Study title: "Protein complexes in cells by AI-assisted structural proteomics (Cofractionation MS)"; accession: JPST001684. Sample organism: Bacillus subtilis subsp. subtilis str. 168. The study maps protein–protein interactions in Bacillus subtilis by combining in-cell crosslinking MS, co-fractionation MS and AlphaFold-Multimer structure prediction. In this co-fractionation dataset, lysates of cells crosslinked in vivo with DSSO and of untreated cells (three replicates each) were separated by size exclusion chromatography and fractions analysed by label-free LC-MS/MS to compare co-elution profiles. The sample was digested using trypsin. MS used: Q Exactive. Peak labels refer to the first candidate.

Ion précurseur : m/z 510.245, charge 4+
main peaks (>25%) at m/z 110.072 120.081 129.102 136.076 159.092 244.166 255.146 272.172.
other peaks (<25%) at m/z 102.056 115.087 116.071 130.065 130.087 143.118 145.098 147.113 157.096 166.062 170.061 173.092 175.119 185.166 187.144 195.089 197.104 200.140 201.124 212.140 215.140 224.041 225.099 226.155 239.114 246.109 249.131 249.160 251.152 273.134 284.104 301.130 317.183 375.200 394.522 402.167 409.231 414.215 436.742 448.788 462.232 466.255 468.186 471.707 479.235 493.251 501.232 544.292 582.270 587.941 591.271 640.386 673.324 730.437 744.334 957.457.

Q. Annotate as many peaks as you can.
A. 110.072 [immonium H], 136.076 [immonium Y], 244.166 [y2], 120.081 [immonium F], 159.092 [immonium W], 129.102 [y1-H2O], 239.114 [internal-HT], 147.113 [y1], 249.160 [a2], 591.271 [y9++], 301.130 [internal-YH], 130.087 [y1-NH3], 468.186 [internal-HTND], 225.099 [internal-HS], 102.056 [immonium E], 226.155 [y2-H2O], 273.134 [internal-YH-CO], 251.152 [internal-LH], 197.104 [internal-HS-CO], 744.334 [b6], 582.270 [y9-H2O++], 414.215 [b3], 544.292 [y4], 587.941 [y14+++], 249.131 [b4-H2O++], 394.522 [y9+++], 673.324 [y5], 479.235 [y7++], 957.457 [y7]

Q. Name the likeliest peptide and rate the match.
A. LYHTNDLHSHFENWPK 99%

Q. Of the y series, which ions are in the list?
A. y1, y2, y4, y5, y7, y9 and y14.

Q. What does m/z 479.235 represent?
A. m/z 479.235 is assigned as y7++, that is, the last 7 residues (HFENWPK), charge 2+.